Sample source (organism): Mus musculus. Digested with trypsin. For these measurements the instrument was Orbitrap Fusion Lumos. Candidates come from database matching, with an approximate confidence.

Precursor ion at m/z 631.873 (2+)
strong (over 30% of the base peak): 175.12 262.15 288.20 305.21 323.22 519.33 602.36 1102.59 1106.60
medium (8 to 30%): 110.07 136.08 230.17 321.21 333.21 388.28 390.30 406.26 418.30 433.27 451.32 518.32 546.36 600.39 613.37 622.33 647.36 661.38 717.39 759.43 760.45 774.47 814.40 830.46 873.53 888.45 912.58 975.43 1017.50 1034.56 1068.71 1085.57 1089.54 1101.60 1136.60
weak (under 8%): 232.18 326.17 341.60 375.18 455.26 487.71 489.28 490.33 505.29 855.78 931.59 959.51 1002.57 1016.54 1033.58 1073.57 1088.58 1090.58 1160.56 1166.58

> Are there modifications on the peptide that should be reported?
Yes, as follows: a TMTpro tag on the N-terminus and deamidation on N3.

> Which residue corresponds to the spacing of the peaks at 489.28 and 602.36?
The match is leucine or isoleucine (L/I): gap 113.08, residue mass 113.08.

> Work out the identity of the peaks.
y(5) at 602.36 | y(2) at 288.20 | y(1) at 175.12 | tag ion at 305.21 | b(3) at 661.38 | y(6) at 717.39 | b(1) at 433.27 | y(7) at 830.46 | b(2) at 546.36 | b(4) at 774.47 | y(4) at 489.28

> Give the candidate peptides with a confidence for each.
[TMTpro]-QIN[Deamidated]LSNIR (0.99)

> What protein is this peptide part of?
Staphylococcal nuclease domain-containing protein 1 (Snd1, Q78PY7), residues 48 to 55.

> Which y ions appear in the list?
y1, y2, y4, y5, y6 and y7.

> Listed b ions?
b1, b2, b3 and b4.